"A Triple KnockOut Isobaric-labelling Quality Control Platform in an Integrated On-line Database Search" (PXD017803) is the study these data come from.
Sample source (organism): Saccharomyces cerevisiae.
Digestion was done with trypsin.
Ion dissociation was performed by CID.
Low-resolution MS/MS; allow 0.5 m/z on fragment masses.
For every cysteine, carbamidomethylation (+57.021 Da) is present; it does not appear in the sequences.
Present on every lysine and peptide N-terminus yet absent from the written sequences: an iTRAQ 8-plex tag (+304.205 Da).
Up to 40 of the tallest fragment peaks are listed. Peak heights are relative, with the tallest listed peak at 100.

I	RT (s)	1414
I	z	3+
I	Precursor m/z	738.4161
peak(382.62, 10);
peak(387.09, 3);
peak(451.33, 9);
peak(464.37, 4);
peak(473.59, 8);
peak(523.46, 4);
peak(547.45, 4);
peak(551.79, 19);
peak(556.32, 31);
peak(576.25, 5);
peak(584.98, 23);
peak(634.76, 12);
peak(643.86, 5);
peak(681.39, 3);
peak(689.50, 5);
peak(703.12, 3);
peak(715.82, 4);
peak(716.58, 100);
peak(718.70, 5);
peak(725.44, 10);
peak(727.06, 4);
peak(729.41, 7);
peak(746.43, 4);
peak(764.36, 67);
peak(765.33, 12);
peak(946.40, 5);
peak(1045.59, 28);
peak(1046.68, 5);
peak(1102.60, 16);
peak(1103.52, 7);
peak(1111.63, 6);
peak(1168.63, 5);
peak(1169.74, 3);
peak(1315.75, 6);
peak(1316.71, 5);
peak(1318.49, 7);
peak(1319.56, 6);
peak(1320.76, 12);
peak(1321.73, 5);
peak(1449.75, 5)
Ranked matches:
* ALSIQEVGPSYPSEK | 99%
Modified residues: only the fixed ones
Elemental formula: C85[13C]14H161N23[15N]2O31
Calculated monoisotopic mass: 2212.2201 Da
Share of listed intensity explained: 83%
Backbone bonds with an ion: 8 of 14
Protein match: Adenosine kinase (ADO1, P47143)
Taxon: Saccharomyces cerevisiae
Specificity: one end was not made by the enzyme
Interpreted peaks: {"451.33": "y1", "764.36": "y4", "382.62": "y4++", "464.37": "y5++", "1111.63": "y7", "556.32": "y7++", "1168.63": "y8", "584.98": "y8++", "576.25": "b3", "689.50": "b4", "946.40": "b6", "1045.59": "b7", "523.46": "b7++", "1102.60": "b8", "551.79": "b8++", "643.86": "b10++", "1449.75": "b11", "725.44": "b11++", "746.43": "y4-H2O", "547.45": "y7-H2O++", "716.58": "b11-H2O++", "634.76": "y9++ or b10-H2O++", "765.33": "y4 13C", "1046.68": "b7 13C", "1103.52": "b8 13C", "1169.74": "y8 13C"}